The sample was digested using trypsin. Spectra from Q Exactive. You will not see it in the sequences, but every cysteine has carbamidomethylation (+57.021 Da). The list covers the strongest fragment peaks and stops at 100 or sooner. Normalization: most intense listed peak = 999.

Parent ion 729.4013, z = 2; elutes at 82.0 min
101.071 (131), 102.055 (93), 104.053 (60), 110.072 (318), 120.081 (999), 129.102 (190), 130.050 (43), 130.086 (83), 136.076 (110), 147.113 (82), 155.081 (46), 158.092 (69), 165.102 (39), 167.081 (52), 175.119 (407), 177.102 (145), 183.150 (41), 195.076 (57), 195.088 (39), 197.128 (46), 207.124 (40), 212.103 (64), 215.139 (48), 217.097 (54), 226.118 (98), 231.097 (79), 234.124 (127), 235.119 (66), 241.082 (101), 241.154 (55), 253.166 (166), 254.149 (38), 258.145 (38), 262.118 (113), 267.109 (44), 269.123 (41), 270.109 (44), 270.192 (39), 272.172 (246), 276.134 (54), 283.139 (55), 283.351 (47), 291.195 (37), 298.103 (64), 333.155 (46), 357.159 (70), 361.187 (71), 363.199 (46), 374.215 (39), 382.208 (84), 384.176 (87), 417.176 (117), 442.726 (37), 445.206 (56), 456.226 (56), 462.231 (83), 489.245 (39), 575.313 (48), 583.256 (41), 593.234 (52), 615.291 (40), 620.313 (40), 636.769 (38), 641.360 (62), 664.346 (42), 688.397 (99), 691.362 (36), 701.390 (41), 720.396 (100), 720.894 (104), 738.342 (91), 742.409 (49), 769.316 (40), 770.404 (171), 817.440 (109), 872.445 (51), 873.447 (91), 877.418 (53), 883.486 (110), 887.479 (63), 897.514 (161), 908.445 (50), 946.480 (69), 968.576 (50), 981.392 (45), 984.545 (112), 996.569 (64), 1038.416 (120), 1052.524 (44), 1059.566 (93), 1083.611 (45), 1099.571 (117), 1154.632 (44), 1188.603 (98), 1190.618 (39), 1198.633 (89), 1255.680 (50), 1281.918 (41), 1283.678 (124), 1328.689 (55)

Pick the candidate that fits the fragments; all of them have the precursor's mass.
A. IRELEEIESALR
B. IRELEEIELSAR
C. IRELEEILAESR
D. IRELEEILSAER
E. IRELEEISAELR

IRELEEILSAER, listed as D. The counts of b and y ions that match are 13 for A, 12 for B, 14 for C, 16 for D and 12 for E.

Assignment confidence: 99%
Annotation: Imm-E = 102.055 | y1-NH3 = 158.092 | y1 = 175.119 | b2-NH3 = 253.166 | b2 = 270.192 | b3-NH3 = 382.208 | y4-NH3 = 445.206 | y4 = 462.231 | y5 = 575.313 | b5 = 641.360 | y11-NH3++ = 664.346 | y6 = 688.397 | precursor-H2O++ = 720.396 | precursor-NH3++ = 720.894 | a6 = 742.409 | b6 = 770.404 | y7 = 817.440 | b7 = 883.486 | y8 = 946.480 | a8 = 968.576 | b8 = 996.569 | y9 = 1059.566 | b9 = 1083.611 | b10 = 1154.632 | y10 = 1188.603 | a11 = 1255.680 | b11 = 1283.678
Another precursor seems to contribute: NFVDSPVIVDAQR, 2+, precursor 730.38. Ions: b2 = 262.118 | b3 = 361.187 | y3 = 374.215 | y6 = 701.390 | b8 = 872.445 | y8 = 897.514 | y9 = 984.545 | y10 = 1099.571 | y11 = 1198.633